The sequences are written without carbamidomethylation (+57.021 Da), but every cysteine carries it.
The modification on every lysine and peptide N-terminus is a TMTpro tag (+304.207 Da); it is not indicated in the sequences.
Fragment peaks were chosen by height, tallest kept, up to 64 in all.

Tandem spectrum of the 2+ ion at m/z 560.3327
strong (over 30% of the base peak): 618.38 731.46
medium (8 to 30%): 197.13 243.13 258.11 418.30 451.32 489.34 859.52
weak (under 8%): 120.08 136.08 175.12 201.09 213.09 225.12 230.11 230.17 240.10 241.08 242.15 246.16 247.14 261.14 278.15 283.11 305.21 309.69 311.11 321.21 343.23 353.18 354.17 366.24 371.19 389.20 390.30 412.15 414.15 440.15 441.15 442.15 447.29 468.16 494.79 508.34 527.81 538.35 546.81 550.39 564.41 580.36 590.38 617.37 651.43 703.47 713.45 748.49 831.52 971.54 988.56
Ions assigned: 201.09 int. AE; 230.11 int. QE-CO; 240.10 int. QE-H2O; 242.15 int. IQ; 243.13 y2-H2O; 258.11 int. QE; 261.14 y2; 305.21 cleaved tag; 371.19 y3-H2O; 389.20 y3; 390.30 a1; 418.30 b1; 489.34 b2; 590.38 a3; 618.38 b3; 703.47 a4; 713.45 b4-H2O; 731.46 b4; 831.52 a5; 859.52 b5; 971.54 b6-NH3; 988.56 b6
Suggested sequence: LAEIQEL (0.50) or LAELQEL (0.50)
Mass alone cannot separate the I and L versions.
Precursor neutral mass: 1118.651 Da

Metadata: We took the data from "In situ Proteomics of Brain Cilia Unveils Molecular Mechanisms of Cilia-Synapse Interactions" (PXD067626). The sample originates from Mus musculus. The sample: extract: streptavidin-enriched biotinylated proteins; fraction: fraction 3. Digest: trypsin. Method used for fragmentation: HCD.